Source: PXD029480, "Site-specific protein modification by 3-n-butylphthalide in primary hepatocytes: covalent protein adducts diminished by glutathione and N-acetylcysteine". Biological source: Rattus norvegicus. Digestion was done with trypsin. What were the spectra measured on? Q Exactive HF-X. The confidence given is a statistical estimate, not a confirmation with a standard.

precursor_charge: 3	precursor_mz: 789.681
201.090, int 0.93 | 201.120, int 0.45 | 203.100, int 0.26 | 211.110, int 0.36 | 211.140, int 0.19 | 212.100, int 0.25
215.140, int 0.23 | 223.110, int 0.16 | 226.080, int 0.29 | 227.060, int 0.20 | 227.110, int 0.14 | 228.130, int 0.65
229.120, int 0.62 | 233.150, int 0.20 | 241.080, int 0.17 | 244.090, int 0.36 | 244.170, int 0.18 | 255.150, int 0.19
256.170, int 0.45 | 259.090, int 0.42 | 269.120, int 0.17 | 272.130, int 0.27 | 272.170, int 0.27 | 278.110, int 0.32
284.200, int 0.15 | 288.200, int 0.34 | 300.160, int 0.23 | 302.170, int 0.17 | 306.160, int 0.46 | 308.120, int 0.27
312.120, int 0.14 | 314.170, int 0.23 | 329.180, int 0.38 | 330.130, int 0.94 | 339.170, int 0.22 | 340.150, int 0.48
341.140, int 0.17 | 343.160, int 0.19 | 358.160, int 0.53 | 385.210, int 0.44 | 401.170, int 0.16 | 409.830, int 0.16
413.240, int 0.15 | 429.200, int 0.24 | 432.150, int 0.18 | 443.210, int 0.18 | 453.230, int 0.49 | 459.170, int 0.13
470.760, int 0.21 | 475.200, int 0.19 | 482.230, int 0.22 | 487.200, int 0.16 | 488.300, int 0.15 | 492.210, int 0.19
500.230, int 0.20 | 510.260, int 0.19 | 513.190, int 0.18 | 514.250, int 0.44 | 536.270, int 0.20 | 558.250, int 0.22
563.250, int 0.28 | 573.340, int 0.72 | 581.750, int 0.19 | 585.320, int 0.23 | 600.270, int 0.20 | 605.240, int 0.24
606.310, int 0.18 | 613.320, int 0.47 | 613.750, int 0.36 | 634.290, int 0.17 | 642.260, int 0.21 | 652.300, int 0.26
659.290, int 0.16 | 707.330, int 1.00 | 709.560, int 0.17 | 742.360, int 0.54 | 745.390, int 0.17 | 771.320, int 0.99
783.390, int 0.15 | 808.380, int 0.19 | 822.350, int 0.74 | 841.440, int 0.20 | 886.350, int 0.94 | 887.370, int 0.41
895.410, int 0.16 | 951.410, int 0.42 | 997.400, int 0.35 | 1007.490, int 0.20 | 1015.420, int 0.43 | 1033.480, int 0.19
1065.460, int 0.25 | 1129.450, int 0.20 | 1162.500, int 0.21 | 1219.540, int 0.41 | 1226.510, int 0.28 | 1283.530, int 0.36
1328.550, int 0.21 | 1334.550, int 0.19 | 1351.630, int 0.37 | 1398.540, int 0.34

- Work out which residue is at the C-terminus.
  Arginine (R)

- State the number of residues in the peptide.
  21 residues long.

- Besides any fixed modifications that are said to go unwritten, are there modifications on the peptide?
  Yes, report oxidation on M18.

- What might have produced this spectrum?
  ALAEEVEVQDGPNEDGNM[+15.9949]FMR
Estimated confidence: 0.98

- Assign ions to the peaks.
  707.330 (y6-CH4SO), 771.320 (y6), 886.350 (y7), 330.130 (int. AEE), 742.360 (b7), 358.160 (int. EEV), 453.230 (y3), 340.150 (int. EEV-H2O), 613.320 (b6), 306.160 (y2), 256.170 (b3), 514.250 (b5), 385.210 (b4), 1283.530 (y11), 613.750 (y10²⁺), 997.400 (y8-H2O), 1398.540 (y12), 1226.510 (y10), 429.200 (int. AEEV), 605.240 (y10-NH3²⁺), 314.170 (int. LAE), 1162.500 (y10-CH4SO), 642.260 (y11²⁺), 1129.450 (y9), 536.270 (y4-CH4SO), 841.440 (b8), 600.270 (y4), 343.160 (int. VQD), 1334.550 (y12-CH4SO), 581.750 (y10-CH4SO²⁺), 312.120 (int. AEE-H2O)

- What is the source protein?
  Cytochrome c-1 (Cyc1, D3ZFQ8), residues 148 to 168.